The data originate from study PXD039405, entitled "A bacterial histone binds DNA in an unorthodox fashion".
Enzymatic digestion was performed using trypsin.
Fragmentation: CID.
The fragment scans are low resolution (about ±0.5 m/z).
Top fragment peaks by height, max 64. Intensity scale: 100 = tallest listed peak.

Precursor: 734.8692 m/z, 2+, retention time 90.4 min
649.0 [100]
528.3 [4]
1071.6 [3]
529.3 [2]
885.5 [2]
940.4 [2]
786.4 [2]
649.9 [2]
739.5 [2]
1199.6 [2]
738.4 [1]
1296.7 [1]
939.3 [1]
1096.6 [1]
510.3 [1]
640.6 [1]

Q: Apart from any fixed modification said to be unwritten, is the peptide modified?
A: None to report.

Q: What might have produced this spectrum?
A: ATPQGEVLYEYAK
Estimated probability: 99%
Other candidates: none found

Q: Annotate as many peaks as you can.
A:
  510.3 y4
  649.0 y11^2
  786.4 y6
  885.5 y7

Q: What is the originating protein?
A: LysR family transcriptional regulator (AZI85_03725, A0A150WKV9, Bdellovibrio bacteriovorus), residues 58 to 70 (shared; other genes: 3).

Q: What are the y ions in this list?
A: y4, y6, y7 and y11.

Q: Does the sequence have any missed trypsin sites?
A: None were missed.

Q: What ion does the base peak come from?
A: The ion y11^2 accounts for m/z 649.0: the last 11 residues (PQGEVLYEYAK), charge 2+.